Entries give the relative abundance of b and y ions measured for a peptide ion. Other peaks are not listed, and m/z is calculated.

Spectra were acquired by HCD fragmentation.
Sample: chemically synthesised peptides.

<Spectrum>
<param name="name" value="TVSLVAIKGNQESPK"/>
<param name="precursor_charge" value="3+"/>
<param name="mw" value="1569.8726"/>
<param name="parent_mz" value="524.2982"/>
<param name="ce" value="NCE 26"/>
<mass>201.123 244.166 288.155 331.198 444.233 500.775 536.293 585.828 642.370 685.886 735.420 759.363 887.458 1000.542 1071.579</mass>
<int>29 4 4 2 2 3 12 17 7 100 3 5 3 1 1</int>
<label>"b2" "y2" "b3" "y3" "y8^2" "y9^2" "y10^2" "y11^2" "y12^2" "y13^2" "y14^2" "y7" "y8" "y9" "y10"</label>
</Spectrum>

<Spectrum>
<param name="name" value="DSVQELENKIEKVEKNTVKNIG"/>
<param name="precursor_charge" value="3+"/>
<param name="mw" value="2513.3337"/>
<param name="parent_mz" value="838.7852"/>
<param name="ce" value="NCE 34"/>
<mass>189.123 203.066 302.135 303.166 430.193 431.261 522.254 530.330 559.236 615.364 631.377 672.320 745.420 800.475 821.420 857.497 873.515 922.018 978.560 1002.558 1042.547 1043.081 1106.595 1107.110 1156.584</mass>
<int>30 100 45 17 36 74 9 9 45 8 9 9 21 9 21 15 19 11 32 21 15 43 21 30 13</int>
<label>"y2" "b2" "b3" "y3" "b4" "y4" "b9^2" "y5" "b5" "y11^2" "y6" "b6" "y7" "y14^2" "b14^2" "y15^2" "y8" "y16^2" "y17^2" "y9" "b18^2" "y18^2" "b19^2" "y19^2" "b10"</label>
</Spectrum>

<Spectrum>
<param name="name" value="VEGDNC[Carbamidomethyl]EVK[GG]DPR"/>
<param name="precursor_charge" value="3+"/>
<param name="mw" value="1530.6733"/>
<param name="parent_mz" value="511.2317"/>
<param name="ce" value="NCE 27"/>
<mass>175.119 229.118 272.172 387.199 401.167 566.264 623.778 629.337 630.762 652.288 675.240 716.810 728.405 804.283 857.448 903.351 1017.478</mass>
<int>3 18 100 4 1 2 2 12 4 11 3 11 8 3 6 2 2</int>
<label>"y1" "b2" "y2" "y3" "b4" "y8^2" "y9^2" "y4" "b10^2" "y10^2" "b6" "y11^2" "y5" "b7" "y6" "b8" "y7"</label>
</Spectrum>

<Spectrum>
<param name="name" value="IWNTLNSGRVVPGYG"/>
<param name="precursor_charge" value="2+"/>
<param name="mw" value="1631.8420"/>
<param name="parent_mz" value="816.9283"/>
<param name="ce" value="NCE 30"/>
<mass>239.103 296.124 300.171 393.177 414.214 492.245 515.261 521.775 571.309 628.345 742.388 804.436 891.468 1005.511 1042.543 1118.595 1141.611 1219.643 1240.680 1333.686 1394.754</mass>
<int>24 9 27 100 7 4 5 3 3 2 2 5 8 26 2 11 8 10 48 19 2</int>
<label>"y2" "y3" "b2" "y4" "b3" "y5" "b4" "b9^2" "b10^2" "b5" "b6" "y8" "y9" "y10" "b9" "y11" "b10" "y12" "b11" "y13" "b13"</label>
</Spectrum>

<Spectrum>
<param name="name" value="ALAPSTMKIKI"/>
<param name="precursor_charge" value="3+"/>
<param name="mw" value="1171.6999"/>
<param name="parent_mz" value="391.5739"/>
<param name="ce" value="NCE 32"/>
<mass>132.102 185.128 256.166 260.197 367.236 373.281 410.752 457.262 459.278 494.797 501.376 632.416 733.464 820.496 917.549</mass>
<int>23 82 5 44 4 12 8 2 100 14 16 19 30 67 10</int>
<label>"y1" "b2" "b3" "y2" "y6^2" "y3" "y7^2" "b9^2" "y8^2" "y9^2" "y4" "y5" "y6" "y7" "y8"</label>
</Spectrum>

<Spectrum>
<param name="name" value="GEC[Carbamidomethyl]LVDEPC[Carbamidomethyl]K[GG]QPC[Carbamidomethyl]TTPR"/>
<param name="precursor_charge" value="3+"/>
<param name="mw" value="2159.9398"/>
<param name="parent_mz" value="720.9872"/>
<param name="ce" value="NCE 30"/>
<mass>175.119 187.071 272.172 347.102 366.179 460.186 474.267 559.254 631.292 634.298 679.819 731.350 801.854 803.324 851.388 859.409 907.930 1101.547 1261.578 1358.630</mass>
<int>5 9 13 34 15 10 8 6 5 8 93 100 10 2 17 23 6 7 3 8</int>
<label>"y1" "b2" "y2" "b3" "y6^2" "b4" "y4" "b5" "y9^2" "y5" "y10^2" "y6" "y12^2" "b7" "y13^2" "y7" "y14^2" "y8" "y9" "y10"</label>
</Spectrum>